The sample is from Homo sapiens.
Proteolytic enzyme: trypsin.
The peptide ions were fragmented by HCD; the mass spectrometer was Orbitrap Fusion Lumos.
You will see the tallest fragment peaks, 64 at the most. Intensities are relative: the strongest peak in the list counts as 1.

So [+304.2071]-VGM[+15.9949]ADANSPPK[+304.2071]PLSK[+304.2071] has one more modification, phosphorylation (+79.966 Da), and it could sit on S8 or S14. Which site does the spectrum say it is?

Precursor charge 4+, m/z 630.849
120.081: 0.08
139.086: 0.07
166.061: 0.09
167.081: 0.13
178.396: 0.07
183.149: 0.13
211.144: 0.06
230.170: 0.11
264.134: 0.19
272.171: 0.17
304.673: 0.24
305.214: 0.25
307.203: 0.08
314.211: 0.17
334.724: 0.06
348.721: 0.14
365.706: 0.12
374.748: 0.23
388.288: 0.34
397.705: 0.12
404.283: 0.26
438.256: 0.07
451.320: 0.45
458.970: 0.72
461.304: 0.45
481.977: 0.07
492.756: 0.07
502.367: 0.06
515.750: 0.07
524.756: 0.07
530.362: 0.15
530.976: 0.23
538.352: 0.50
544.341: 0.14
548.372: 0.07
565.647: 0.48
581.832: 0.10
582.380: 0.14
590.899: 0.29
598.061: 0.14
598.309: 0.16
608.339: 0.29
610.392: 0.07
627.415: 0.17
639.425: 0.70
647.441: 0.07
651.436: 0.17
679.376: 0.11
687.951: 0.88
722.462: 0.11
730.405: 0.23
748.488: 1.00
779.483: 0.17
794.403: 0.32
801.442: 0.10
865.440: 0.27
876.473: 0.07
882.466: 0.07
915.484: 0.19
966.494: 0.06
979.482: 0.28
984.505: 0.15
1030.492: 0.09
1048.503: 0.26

The answer is S8, corresponding to [+304.2071]-VGM[+15.9949]ADANS[+79.9663]PPK[+304.2071]PLSK[+304.2071]. S8 accounts for y7+++ at 458.970, y7++ at 687.951 and y4 at 748.488, which S14 cannot do.

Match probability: 99%
Explained peaks: internal PL-CO 183.149 | internal PL 211.144 | cleaved tag 305.214 | y4++ 374.748 | b1 404.283 | y1 451.320 | y7+++ 458.970 | b2 461.304 | internal PK[+304.2071]-CO 502.367 | internal PK[+304.2071] 530.362 | y2 538.352 | b3-CH4SO 544.341 | y5-NH3++ 582.380 | y5++ 590.899 | b3 608.339 | internal PPK[+304.2071] 627.415 | y6++ 639.425 | y3 651.436 | b4 679.376 | y7++ 687.951 | y8-H3PO4++ 722.462 | b5-CH4SO 730.405 | y4 748.488 | y9-H3PO4++ 779.483 | b5 794.403 | b6-CH4SO 801.442 | b6 865.440 | b7-CH4SO 915.484 | b7 979.482 | b8-H3PO4 1048.503